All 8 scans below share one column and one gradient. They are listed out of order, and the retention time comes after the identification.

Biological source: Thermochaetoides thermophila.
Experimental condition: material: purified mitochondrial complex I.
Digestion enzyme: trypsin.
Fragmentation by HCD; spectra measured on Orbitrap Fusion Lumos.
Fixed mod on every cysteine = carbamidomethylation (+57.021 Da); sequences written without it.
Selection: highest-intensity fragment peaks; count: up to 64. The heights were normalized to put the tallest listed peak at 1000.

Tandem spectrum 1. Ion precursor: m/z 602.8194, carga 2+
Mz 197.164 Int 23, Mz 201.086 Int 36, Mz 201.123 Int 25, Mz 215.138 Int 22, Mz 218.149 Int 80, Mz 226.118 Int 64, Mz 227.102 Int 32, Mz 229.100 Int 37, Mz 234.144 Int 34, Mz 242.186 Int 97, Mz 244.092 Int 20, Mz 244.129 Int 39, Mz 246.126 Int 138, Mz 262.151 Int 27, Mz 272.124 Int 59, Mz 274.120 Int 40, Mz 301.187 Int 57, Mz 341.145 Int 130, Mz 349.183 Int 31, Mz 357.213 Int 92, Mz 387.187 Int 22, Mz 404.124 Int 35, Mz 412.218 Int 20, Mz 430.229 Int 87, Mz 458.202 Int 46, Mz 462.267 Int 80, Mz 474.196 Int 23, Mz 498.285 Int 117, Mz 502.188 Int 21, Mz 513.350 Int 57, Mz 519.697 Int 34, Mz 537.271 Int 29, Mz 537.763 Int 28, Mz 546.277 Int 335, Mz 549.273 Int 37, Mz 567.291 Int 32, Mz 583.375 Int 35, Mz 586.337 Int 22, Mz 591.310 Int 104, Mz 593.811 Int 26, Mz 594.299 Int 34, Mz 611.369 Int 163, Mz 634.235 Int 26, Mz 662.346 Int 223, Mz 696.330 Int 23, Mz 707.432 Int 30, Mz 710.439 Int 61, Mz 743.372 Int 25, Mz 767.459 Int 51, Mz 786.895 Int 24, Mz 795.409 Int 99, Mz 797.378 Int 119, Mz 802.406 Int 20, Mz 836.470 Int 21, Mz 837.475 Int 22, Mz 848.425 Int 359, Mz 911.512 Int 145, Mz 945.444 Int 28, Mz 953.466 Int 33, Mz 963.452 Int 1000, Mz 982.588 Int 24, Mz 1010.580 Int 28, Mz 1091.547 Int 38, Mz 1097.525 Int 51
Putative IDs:
  IKDWAELSSR (almost certain, 99%)
Peaks accounted for:
Mz 197.164 Int 23 [n/a], Mz 201.086 Int 36 [int. AE], Mz 201.123 Int 25 [int. LS], Mz 215.138 Int 22 [n/a], Mz 218.149 Int 80 [n/a], Mz 226.118 Int 64 [n/a], Mz 227.102 Int 32 [n/a], Mz 229.100 Int 37 [n/a], Mz 234.144 Int 34 [n/a], Mz 242.186 Int 97 [b2], Mz 244.092 Int 20 [n/a], Mz 244.129 Int 39 [int. KD], Mz 246.126 Int 138 [n/a], Mz 262.151 Int 27 [y2], Mz 272.124 Int 59 [n/a], Mz 274.120 Int 40 [n/a], Mz 301.187 Int 57 [n/a], Mz 341.145 Int 130 [n/a], Mz 349.183 Int 31 [y3], Mz 357.213 Int 92 [b3], Mz 387.187 Int 22 [n/a], Mz 404.124 Int 35 [n/a], Mz 412.218 Int 20 [n/a], Mz 430.229 Int 87 [n/a], Mz 458.202 Int 46 [n/a], Mz 462.267 Int 80 [y4], Mz 474.196 Int 23 [n/a], Mz 498.285 Int 117 [n/a], Mz 502.188 Int 21 [n/a], Mz 513.350 Int 57 [n/a], Mz 519.697 Int 34 [n/a], Mz 537.271 Int 29 [y9-H2O++], Mz 537.763 Int 28 [y9-NH3++], Mz 546.277 Int 335 [y9++], Mz 549.273 Int 37 [n/a], Mz 567.291 Int 32 [n/a], Mz 583.375 Int 35 [n/a], Mz 586.337 Int 22 [n/a], Mz 591.310 Int 104 [y5], Mz 593.811 Int 26 [prec-H2O++], Mz 594.299 Int 34 [n/a], Mz 611.369 Int 163 [n/a], Mz 634.235 Int 26 [n/a], Mz 662.346 Int 223 [y6], Mz 696.330 Int 23 [n/a], Mz 707.432 Int 30 [n/a], Mz 710.439 Int 61 [n/a], Mz 743.372 Int 25 [b6], Mz 767.459 Int 51 [n/a], Mz 786.895 Int 24 [n/a], Mz 795.409 Int 99 [n/a], Mz 797.378 Int 119 [n/a], Mz 802.406 Int 20 [n/a], Mz 836.470 Int 21 [n/a], Mz 837.475 Int 22 [n/a], Mz 848.425 Int 359 [y7], Mz 911.512 Int 145 [n/a], Mz 945.444 Int 28 [y8-H2O], Mz 953.466 Int 33 [n/a], Mz 963.452 Int 1000 [y8], Mz 982.588 Int 24 [n/a], Mz 1010.580 Int 28 [n/a], Mz 1091.547 Int 38 [y9], Mz 1097.525 Int 51 [n/a]
Probably co-isolated: RPMIIVGSGVTEHPDAK (3+, m/z 602.99): 218.15 (y2), 430.23 (y4), 498.29 (b4), 567.29 (y5), 611.37 (b5), 696.33 (y6), 710.44 (b6), 767.46 (b7), 797.38 (y7), 911.51 (b9), 953.47 (y9), 1010.58 (b10), 1097.53 (y11)
Elution time: 30.5 minutes

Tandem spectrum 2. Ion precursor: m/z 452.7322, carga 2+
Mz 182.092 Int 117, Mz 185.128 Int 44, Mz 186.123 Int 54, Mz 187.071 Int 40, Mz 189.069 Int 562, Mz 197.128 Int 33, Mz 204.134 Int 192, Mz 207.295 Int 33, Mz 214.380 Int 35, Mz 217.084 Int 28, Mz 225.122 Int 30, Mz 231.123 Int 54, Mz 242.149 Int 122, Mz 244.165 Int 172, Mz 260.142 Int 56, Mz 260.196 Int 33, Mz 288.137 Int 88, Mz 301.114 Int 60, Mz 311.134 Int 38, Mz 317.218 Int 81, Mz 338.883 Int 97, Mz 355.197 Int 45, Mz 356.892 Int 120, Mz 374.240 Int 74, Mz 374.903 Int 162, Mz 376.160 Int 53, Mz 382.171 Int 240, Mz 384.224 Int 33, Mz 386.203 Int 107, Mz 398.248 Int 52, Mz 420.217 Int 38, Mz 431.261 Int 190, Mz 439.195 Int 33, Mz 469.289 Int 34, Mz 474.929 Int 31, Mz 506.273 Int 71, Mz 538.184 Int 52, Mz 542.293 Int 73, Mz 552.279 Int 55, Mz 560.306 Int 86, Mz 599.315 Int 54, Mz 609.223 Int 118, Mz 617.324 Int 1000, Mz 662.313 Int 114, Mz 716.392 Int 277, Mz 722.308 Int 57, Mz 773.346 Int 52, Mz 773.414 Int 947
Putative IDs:
  MGVGEGGIGK (almost certain, 99%)
Peaks accounted for:
Mz 182.092 Int 117 [n/a], Mz 185.128 Int 44 [n/a], Mz 186.123 Int 54 [y2-H2O], Mz 187.071 Int 40 [int. GE], Mz 189.069 Int 562 [b2], Mz 197.128 Int 33 [n/a], Mz 204.134 Int 192 [y2], Mz 207.295 Int 33 [n/a], Mz 214.380 Int 35 [n/a], Mz 217.084 Int 28 [n/a], Mz 225.122 Int 30 [n/a], Mz 231.123 Int 54 [n/a], Mz 242.149 Int 122 [n/a], Mz 244.165 Int 172 [n/a], Mz 260.142 Int 56 [a3], Mz 260.196 Int 33 [n/a], Mz 288.137 Int 88 [b3], Mz 301.114 Int 60 [int. GEGG], Mz 311.134 Int 38 [n/a], Mz 317.218 Int 81 [y3], Mz 338.883 Int 97 [n/a], Mz 355.197 Int 45 [n/a], Mz 356.892 Int 120 [n/a], Mz 374.240 Int 74 [y4], Mz 374.903 Int 162 [n/a], Mz 376.160 Int 53 [n/a], Mz 382.171 Int 240 [n/a], Mz 384.224 Int 33 [n/a], Mz 386.203 Int 107 [n/a], Mz 398.248 Int 52 [n/a], Mz 420.217 Int 38 [n/a], Mz 431.261 Int 190 [y5], Mz 439.195 Int 33 [n/a], Mz 469.289 Int 34 [n/a], Mz 474.929 Int 31 [n/a], Mz 506.273 Int 71 [n/a], Mz 538.184 Int 52 [n/a], Mz 542.293 Int 73 [y6-H2O], Mz 552.279 Int 55 [n/a], Mz 560.306 Int 86 [y6], Mz 599.315 Int 54 [y7-H2O], Mz 609.223 Int 118 [n/a], Mz 617.324 Int 1000 [y7], Mz 662.313 Int 114 [n/a], Mz 716.392 Int 277 [y8], Mz 722.308 Int 57 [n/a], Mz 773.346 Int 52 [n/a], Mz 773.414 Int 947 [y9]
Elution time: 26.8 minutes

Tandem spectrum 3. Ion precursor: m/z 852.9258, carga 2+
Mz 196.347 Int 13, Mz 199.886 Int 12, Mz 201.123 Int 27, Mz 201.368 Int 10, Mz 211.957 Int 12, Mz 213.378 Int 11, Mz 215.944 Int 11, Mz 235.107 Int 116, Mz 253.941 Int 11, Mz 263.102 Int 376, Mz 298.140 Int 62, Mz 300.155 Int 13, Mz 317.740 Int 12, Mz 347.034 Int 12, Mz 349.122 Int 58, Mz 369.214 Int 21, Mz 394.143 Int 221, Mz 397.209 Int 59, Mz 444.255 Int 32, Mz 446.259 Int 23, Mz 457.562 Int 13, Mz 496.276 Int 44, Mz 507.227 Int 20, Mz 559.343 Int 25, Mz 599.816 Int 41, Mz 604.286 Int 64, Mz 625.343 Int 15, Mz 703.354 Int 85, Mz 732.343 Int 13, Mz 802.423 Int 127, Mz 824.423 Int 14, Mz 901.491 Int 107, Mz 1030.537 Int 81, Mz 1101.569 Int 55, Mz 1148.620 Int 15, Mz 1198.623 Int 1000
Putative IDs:
  DFMIPAEVVVCPTAR (almost certain, 99%)
Peaks accounted for:
Mz 196.347 Int 13 [n/a], Mz 199.886 Int 12 [n/a], Mz 201.123 Int 27 [n/a], Mz 201.368 Int 10 [n/a], Mz 211.957 Int 12 [n/a], Mz 213.378 Int 11 [n/a], Mz 215.944 Int 11 [n/a], Mz 235.107 Int 116 [a2], Mz 253.941 Int 11 [n/a], Mz 263.102 Int 376 [b2], Mz 298.140 Int 62 [int. PAE], Mz 300.155 Int 13 [int. AEV], Mz 317.740 Int 12 [n/a], Mz 347.034 Int 12 [n/a], Mz 349.122 Int 58 [n/a], Mz 369.214 Int 21 [n/a], Mz 394.143 Int 221 [b3], Mz 397.209 Int 59 [int. PAEV], Mz 444.255 Int 32 [y4], Mz 446.259 Int 23 [n/a], Mz 457.562 Int 13 [n/a], Mz 496.276 Int 44 [int. PAEVV], Mz 507.227 Int 20 [b4], Mz 559.343 Int 25 [n/a], Mz 599.816 Int 41 [y11++], Mz 604.286 Int 64 [n/a], Mz 625.343 Int 15 [n/a], Mz 703.354 Int 85 [y6], Mz 732.343 Int 13 [n/a], Mz 802.423 Int 127 [y7], Mz 824.423 Int 14 [n/a], Mz 901.491 Int 107 [y8], Mz 1030.537 Int 81 [y9], Mz 1101.569 Int 55 [b10], Mz 1148.620 Int 15 [n/a], Mz 1198.623 Int 1000 [y11]
Elution time: 48.5 minutes

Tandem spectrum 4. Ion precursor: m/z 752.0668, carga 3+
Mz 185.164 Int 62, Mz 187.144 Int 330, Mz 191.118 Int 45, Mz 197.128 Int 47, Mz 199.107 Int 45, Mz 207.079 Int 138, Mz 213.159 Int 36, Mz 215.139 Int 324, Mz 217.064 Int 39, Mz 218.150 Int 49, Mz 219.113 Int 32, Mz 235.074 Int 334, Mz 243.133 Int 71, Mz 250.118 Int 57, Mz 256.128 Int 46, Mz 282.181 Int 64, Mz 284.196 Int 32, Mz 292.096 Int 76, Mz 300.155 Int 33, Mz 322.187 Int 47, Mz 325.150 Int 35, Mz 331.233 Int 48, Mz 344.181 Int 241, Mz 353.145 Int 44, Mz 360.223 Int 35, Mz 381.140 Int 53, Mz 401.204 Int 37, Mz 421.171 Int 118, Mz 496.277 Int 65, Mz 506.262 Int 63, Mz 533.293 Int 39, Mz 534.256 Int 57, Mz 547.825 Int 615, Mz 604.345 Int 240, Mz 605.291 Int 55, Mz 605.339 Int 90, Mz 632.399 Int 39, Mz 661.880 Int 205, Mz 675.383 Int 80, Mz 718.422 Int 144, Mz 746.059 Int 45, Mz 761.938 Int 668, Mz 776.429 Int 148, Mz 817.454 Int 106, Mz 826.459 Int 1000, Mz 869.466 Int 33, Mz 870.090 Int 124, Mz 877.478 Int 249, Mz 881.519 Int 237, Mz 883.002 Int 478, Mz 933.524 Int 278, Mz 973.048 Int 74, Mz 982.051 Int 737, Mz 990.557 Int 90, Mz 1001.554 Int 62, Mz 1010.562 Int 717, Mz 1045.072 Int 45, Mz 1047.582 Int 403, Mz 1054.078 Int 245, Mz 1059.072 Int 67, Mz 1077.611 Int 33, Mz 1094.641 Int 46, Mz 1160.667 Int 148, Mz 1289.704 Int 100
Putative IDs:
  M(ox)SGPTLESILDGRPPVTVNVR (almost certain, 99%)
Peaks accounted for:
Mz 185.164 Int 62 [n/a], Mz 187.144 Int 330 [n/a], Mz 191.118 Int 45 [n/a], Mz 197.128 Int 47 [int. PV], Mz 199.107 Int 45 [int. PT], Mz 207.079 Int 138 [a2], Mz 213.159 Int 36 [n/a], Mz 215.139 Int 324 [n/a], Mz 217.064 Int 39 [b2-H2O], Mz 218.150 Int 49 [n/a], Mz 219.113 Int 32 [n/a], Mz 235.074 Int 334 [b2], Mz 243.133 Int 71 [int. LE], Mz 250.118 Int 57 [n/a], Mz 256.128 Int 46 [int. GPT], Mz 282.181 Int 64 [n/a], Mz 284.196 Int 32 [n/a], Mz 292.096 Int 76 [b3], Mz 300.155 Int 33 [n/a], Mz 322.187 Int 47 [n/a], Mz 325.150 Int 35 [b4-CH4SO], Mz 331.233 Int 48 [n/a], Mz 344.181 Int 241 [n/a], Mz 353.145 Int 44 [n/a], Mz 360.223 Int 35 [n/a], Mz 381.140 Int 53 [n/a], Mz 401.204 Int 37 [n/a], Mz 421.171 Int 118 [n/a], Mz 496.277 Int 65 [n/a], Mz 506.262 Int 63 [n/a], Mz 533.293 Int 39 [n/a], Mz 534.256 Int 57 [n/a], Mz 547.825 Int 615 [y10++], Mz 604.345 Int 240 [n/a], Mz 605.291 Int 55 [n/a], Mz 605.339 Int 90 [y11++], Mz 632.399 Int 39 [n/a], Mz 661.880 Int 205 [y12++], Mz 675.383 Int 80 [n/a], Mz 718.422 Int 144 [y13++], Mz 746.059 Int 45 [prec-H2O+++], Mz 761.938 Int 668 [y14++], Mz 776.429 Int 148 [n/a], Mz 817.454 Int 106 [y15-H2O++], Mz 826.459 Int 1000 [y15++], Mz 869.466 Int 33 [n/a], Mz 870.090 Int 124 [n/a], Mz 877.478 Int 249 [n/a], Mz 881.519 Int 237 [y8], Mz 883.002 Int 478 [y16++], Mz 933.524 Int 278 [y17++], Mz 973.048 Int 74 [y18-H2O++], Mz 982.051 Int 737 [y18++], Mz 990.557 Int 90 [n/a], Mz 1001.554 Int 62 [y19-H2O++], Mz 1010.562 Int 717 [y19++], Mz 1045.072 Int 45 [y20-H2O++], Mz 1047.582 Int 403 [n/a], Mz 1054.078 Int 245 [y20++], Mz 1059.072 Int 67 [n/a], Mz 1077.611 Int 33 [y10-NH3], Mz 1094.641 Int 46 [y10], Mz 1160.667 Int 148 [n/a], Mz 1289.704 Int 100 [n/a]
Probably co-isolated: TIEIGLTTAPFAAAK (2+, m/z 752.42): 215.14 (b2), 218.15 (y2), 344.18 (b3), 360.22 (y4), 604.35 (y6), 675.38 (y7), 776.43 (y8), 877.48 (y9), 990.56 (y10), 1047.58 (y11), 1160.67 (y12), 1289.70 (y13)
Elution time: 44.6 minutes

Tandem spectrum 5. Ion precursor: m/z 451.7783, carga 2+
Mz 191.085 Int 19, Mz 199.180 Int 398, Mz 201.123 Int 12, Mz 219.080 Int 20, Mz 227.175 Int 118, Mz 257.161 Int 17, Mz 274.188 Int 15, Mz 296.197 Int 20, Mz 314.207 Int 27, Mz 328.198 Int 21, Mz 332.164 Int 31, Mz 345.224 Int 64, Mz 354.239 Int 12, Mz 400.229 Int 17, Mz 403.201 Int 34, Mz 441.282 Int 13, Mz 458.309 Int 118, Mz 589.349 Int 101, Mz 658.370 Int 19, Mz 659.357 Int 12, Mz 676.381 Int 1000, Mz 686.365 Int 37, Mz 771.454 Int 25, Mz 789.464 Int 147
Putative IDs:
  LLSMLAVR (almost certain, 99%)
Peaks accounted for:
Mz 191.085 Int 19 [int. SM-CO], Mz 199.180 Int 398 [a2], Mz 201.123 Int 12 [int. LS], Mz 219.080 Int 20 [int. SM], Mz 227.175 Int 118 [b2], Mz 257.161 Int 17 [y2-NH3], Mz 274.188 Int 15 [y2], Mz 296.197 Int 20 [b3-H2O], Mz 314.207 Int 27 [b3], Mz 328.198 Int 21 [y3-NH3], Mz 332.164 Int 31 [int. LSM], Mz 345.224 Int 64 [y3], Mz 354.239 Int 12 [n/a], Mz 400.229 Int 17 [n/a], Mz 403.201 Int 34 [int. SMLA], Mz 441.282 Int 13 [y4-NH3], Mz 458.309 Int 118 [y4], Mz 589.349 Int 101 [y5], Mz 658.370 Int 19 [y6-H2O], Mz 659.357 Int 12 [y6-NH3], Mz 676.381 Int 1000 [y6], Mz 686.365 Int 37 [n/a], Mz 771.454 Int 25 [y7-H2O], Mz 789.464 Int 147 [y7]
Elution time: 40.2 minutes

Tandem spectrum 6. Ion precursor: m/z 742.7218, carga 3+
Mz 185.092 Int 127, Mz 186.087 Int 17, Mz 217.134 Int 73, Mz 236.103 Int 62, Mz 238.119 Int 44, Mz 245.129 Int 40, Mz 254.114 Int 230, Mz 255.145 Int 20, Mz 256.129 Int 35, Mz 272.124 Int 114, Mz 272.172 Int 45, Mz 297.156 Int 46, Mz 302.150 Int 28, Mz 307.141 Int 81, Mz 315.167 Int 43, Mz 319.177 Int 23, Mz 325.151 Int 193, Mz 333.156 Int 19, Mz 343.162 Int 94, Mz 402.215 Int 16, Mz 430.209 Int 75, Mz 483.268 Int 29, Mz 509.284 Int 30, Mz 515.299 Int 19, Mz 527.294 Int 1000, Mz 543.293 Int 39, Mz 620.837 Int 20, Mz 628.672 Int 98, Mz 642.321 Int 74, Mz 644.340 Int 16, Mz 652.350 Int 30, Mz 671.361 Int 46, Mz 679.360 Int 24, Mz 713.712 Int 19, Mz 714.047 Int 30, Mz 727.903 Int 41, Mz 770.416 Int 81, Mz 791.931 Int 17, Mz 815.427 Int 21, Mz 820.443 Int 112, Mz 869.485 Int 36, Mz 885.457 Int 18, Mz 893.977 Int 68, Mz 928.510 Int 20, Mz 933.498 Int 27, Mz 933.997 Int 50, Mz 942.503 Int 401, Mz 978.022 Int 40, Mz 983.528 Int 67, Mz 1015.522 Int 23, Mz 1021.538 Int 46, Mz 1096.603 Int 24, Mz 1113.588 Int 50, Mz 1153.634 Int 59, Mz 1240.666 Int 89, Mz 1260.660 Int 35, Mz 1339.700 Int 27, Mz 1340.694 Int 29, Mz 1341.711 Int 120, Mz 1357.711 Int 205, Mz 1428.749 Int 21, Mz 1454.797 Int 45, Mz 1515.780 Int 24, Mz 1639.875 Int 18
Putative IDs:
  SPSAPFGQLTSGLNVKDPGTPR (almost certain, 99%)
Peaks accounted for:
Mz 185.092 Int 127 [b2], Mz 186.087 Int 17 [int. GQ], Mz 217.134 Int 73 [int. PF-CO], Mz 236.103 Int 62 [n/a], Mz 238.119 Int 44 [int. PSA-H2O], Mz 245.129 Int 40 [int. PF], Mz 254.114 Int 230 [b3-H2O], Mz 255.145 Int 20 [y2-NH3], Mz 256.129 Int 35 [int. PSA], Mz 272.124 Int 114 [b3], Mz 272.172 Int 45 [y2], Mz 297.156 Int 46 [n/a], Mz 302.150 Int 28 [int. PFG], Mz 307.141 Int 81 [n/a], Mz 315.167 Int 43 [a4], Mz 319.177 Int 23 [n/a], Mz 325.151 Int 193 [b4-H2O], Mz 333.156 Int 19 [int. FGQ], Mz 343.162 Int 94 [b4], Mz 402.215 Int 16 [n/a], Mz 430.209 Int 75 [int. PFGQ], Mz 483.268 Int 29 [n/a], Mz 509.284 Int 30 [y5-H2O], Mz 515.299 Int 19 [n/a], Mz 527.294 Int 1000 [y5], Mz 543.293 Int 39 [int. PFGQL], Mz 620.837 Int 20 [y12++], Mz 628.672 Int 98 [n/a], Mz 642.321 Int 74 [y6], Mz 644.340 Int 16 [int. PFGQLT], Mz 652.350 Int 30 [y19+++], Mz 671.361 Int 46 [y13++], Mz 679.360 Int 24 [n/a], Mz 713.712 Int 19 [y21+++], Mz 714.047 Int 30 [y21+++ isotope], Mz 727.903 Int 41 [y14++], Mz 770.416 Int 81 [y7], Mz 791.931 Int 17 [y15++], Mz 815.427 Int 21 [n/a], Mz 820.443 Int 112 [y16++], Mz 869.485 Int 36 [y8], Mz 885.457 Int 18 [n/a], Mz 893.977 Int 68 [y17++], Mz 928.510 Int 20 [n/a], Mz 933.498 Int 27 [y18-H2O++], Mz 933.997 Int 50 [y18-NH3++], Mz 942.503 Int 401 [y18++], Mz 978.022 Int 40 [y19++], Mz 983.528 Int 67 [y9], Mz 1015.522 Int 23 [n/a], Mz 1021.538 Int 46 [y20++], Mz 1096.603 Int 24 [y10], Mz 1113.588 Int 50 [prec++], Mz 1153.634 Int 59 [y11], Mz 1240.666 Int 89 [y12], Mz 1260.660 Int 35 [n/a], Mz 1339.700 Int 27 [n/a], Mz 1340.694 Int 29 [n/a], Mz 1341.711 Int 120 [y13], Mz 1357.711 Int 205 [n/a], Mz 1428.749 Int 21 [n/a], Mz 1454.797 Int 45 [y14], Mz 1515.780 Int 24 [n/a], Mz 1639.875 Int 18 [y16]
Elution time: 39.6 minutes

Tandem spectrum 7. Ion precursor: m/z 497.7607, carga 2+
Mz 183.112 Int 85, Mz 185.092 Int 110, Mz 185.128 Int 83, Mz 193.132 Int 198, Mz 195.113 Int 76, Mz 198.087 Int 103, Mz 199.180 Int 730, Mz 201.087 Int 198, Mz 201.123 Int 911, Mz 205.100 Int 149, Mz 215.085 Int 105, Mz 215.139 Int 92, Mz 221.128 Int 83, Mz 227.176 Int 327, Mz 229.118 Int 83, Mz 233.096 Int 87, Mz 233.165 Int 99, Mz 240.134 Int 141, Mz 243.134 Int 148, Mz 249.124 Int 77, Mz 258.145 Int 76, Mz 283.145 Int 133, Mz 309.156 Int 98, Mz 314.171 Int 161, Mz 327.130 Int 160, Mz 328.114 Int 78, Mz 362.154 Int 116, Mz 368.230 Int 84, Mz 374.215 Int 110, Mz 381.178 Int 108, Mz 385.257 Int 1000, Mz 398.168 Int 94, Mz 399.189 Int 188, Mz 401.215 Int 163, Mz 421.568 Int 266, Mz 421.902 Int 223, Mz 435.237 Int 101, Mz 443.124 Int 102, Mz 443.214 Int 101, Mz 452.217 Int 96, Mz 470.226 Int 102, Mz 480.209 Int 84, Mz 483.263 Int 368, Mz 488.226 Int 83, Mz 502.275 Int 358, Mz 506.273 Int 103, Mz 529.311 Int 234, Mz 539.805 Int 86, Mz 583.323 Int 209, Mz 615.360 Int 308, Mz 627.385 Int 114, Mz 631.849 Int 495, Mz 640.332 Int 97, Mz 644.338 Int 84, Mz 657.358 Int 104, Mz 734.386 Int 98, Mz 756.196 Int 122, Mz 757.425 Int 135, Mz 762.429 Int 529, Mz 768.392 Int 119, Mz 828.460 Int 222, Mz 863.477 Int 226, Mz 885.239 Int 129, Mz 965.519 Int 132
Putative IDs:
  MTFIQAQR (almost certain, 99%)
Peaks accounted for:
Mz 183.112 Int 85 [n/a], Mz 185.092 Int 110 [n/a], Mz 185.128 Int 83 [n/a], Mz 193.132 Int 198 [n/a], Mz 195.113 Int 76 [n/a], Mz 198.087 Int 103 [n/a], Mz 199.180 Int 730 [n/a], Mz 201.087 Int 198 [n/a], Mz 201.123 Int 911 [n/a], Mz 205.100 Int 149 [a2], Mz 215.085 Int 105 [b2-H2O], Mz 215.139 Int 92 [n/a], Mz 221.128 Int 83 [n/a], Mz 227.176 Int 327 [n/a], Mz 229.118 Int 83 [n/a], Mz 233.096 Int 87 [b2], Mz 233.165 Int 99 [n/a], Mz 240.134 Int 141 [n/a], Mz 243.134 Int 148 [n/a], Mz 249.124 Int 77 [n/a], Mz 258.145 Int 76 [n/a], Mz 283.145 Int 133 [n/a], Mz 309.156 Int 98 [n/a], Mz 314.171 Int 161 [n/a], Mz 327.130 Int 160 [n/a], Mz 328.114 Int 78 [n/a], Mz 362.154 Int 116 [b3-H2O], Mz 368.230 Int 84 [n/a], Mz 374.215 Int 110 [y3], Mz 381.178 Int 108 [n/a], Mz 385.257 Int 1000 [n/a], Mz 398.168 Int 94 [n/a], Mz 399.189 Int 188 [n/a], Mz 401.215 Int 163 [n/a], Mz 421.568 Int 266 [n/a], Mz 421.902 Int 223 [n/a], Mz 435.237 Int 101 [n/a], Mz 443.124 Int 102 [n/a], Mz 443.214 Int 101 [n/a], Mz 452.217 Int 96 [n/a], Mz 470.226 Int 102 [n/a], Mz 480.209 Int 84 [n/a], Mz 483.263 Int 368 [n/a], Mz 488.226 Int 83 [n/a], Mz 502.275 Int 358 [y4], Mz 506.273 Int 103 [n/a], Mz 529.311 Int 234 [n/a], Mz 539.805 Int 86 [n/a], Mz 583.323 Int 209 [n/a], Mz 615.360 Int 308 [y5], Mz 627.385 Int 114 [n/a], Mz 631.849 Int 495 [n/a], Mz 640.332 Int 97 [n/a], Mz 644.338 Int 84 [n/a], Mz 657.358 Int 104 [n/a], Mz 734.386 Int 98 [n/a], Mz 756.196 Int 122 [n/a], Mz 757.425 Int 135 [n/a], Mz 762.429 Int 529 [y6], Mz 768.392 Int 119 [n/a], Mz 828.460 Int 222 [n/a], Mz 863.477 Int 226 [y7], Mz 885.239 Int 129 [n/a], Mz 965.519 Int 132 [n/a]
Elution time: 31.7 minutes

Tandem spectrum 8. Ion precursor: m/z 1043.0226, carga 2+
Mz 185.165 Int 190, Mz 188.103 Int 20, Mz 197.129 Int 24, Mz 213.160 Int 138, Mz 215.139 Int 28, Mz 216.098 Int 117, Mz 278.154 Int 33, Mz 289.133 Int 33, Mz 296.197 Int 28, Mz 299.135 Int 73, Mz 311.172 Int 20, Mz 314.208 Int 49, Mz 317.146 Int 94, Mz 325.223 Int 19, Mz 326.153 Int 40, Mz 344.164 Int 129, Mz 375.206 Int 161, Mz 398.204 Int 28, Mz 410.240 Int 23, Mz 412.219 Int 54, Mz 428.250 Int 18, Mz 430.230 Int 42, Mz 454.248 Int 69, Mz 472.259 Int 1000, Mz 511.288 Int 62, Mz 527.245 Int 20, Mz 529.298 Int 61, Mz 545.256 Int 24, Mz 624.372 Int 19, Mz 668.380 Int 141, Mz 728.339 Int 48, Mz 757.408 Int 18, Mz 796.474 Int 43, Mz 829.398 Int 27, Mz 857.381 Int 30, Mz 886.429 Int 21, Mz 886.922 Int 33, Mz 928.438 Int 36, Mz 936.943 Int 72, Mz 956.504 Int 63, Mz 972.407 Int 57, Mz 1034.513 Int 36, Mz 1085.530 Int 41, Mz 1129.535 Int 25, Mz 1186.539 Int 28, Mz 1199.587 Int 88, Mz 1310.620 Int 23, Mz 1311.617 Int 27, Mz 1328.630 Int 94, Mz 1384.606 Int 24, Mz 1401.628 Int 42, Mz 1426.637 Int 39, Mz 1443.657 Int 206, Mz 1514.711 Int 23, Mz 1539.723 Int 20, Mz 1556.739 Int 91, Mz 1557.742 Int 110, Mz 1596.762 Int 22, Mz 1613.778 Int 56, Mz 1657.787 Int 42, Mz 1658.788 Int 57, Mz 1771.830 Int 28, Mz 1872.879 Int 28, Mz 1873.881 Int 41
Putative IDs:
  VITNTLDENECKPVPPMK (almost certain, 99%)
Peaks accounted for:
Mz 185.165 Int 190 [a2], Mz 188.103 Int 20 [int. TN-CO], Mz 197.129 Int 24 [int. PV], Mz 213.160 Int 138 [b2], Mz 215.139 Int 28 [int. IT], Mz 216.098 Int 117 [int. TN], Mz 278.154 Int 33 [y2], Mz 289.133 Int 33 [int. CK], Mz 296.197 Int 28 [b3-H2O], Mz 299.135 Int 73 [int. TNT-H2O], Mz 311.172 Int 20 [n/a], Mz 314.208 Int 49 [b3], Mz 317.146 Int 94 [int. TNT], Mz 325.223 Int 19 [int. KPV], Mz 326.153 Int 40 [int. PPM], Mz 344.164 Int 129 [n/a], Mz 375.206 Int 161 [y3], Mz 398.204 Int 28 [n/a], Mz 410.240 Int 23 [b4-H2O], Mz 412.219 Int 54 [n/a], Mz 428.250 Int 18 [b4], Mz 430.230 Int 42 [int. ITNT], Mz 454.248 Int 69 [y4-H2O], Mz 472.259 Int 1000 [y4], Mz 511.288 Int 62 [b5-H2O], Mz 527.245 Int 20 [n/a], Mz 529.298 Int 61 [b5], Mz 545.256 Int 24 [n/a], Mz 624.372 Int 19 [b6-H2O], Mz 668.380 Int 141 [y6], Mz 728.339 Int 48 [n/a], Mz 757.408 Int 18 [b7], Mz 796.474 Int 43 [y7], Mz 829.398 Int 27 [y14++], Mz 857.381 Int 30 [n/a], Mz 886.429 Int 21 [n/a], Mz 886.922 Int 33 [n/a], Mz 928.438 Int 36 [y16-NH3++], Mz 936.943 Int 72 [y16++], Mz 956.504 Int 63 [y8], Mz 972.407 Int 57 [n/a], Mz 1034.513 Int 36 [prec-NH3++], Mz 1085.530 Int 41 [n/a], Mz 1129.535 Int 25 [b10], Mz 1186.539 Int 28 [n/a], Mz 1199.587 Int 88 [y10], Mz 1310.620 Int 23 [y11-H2O], Mz 1311.617 Int 27 [y11-NH3], Mz 1328.630 Int 94 [y11], Mz 1384.606 Int 24 [n/a], Mz 1401.628 Int 42 [n/a], Mz 1426.637 Int 39 [y12-NH3], Mz 1443.657 Int 206 [y12], Mz 1514.711 Int 23 [b13], Mz 1539.723 Int 20 [y13-NH3], Mz 1556.739 Int 91 [y13], Mz 1557.742 Int 110 [y13 isotope], Mz 1596.762 Int 22 [b14-NH3], Mz 1613.778 Int 56 [b14], Mz 1657.787 Int 42 [y14], Mz 1658.788 Int 57 [y14 isotope], Mz 1771.830 Int 28 [y15], Mz 1872.879 Int 28 [y16], Mz 1873.881 Int 41 [y16 isotope]
Elution time: 31.7 minutes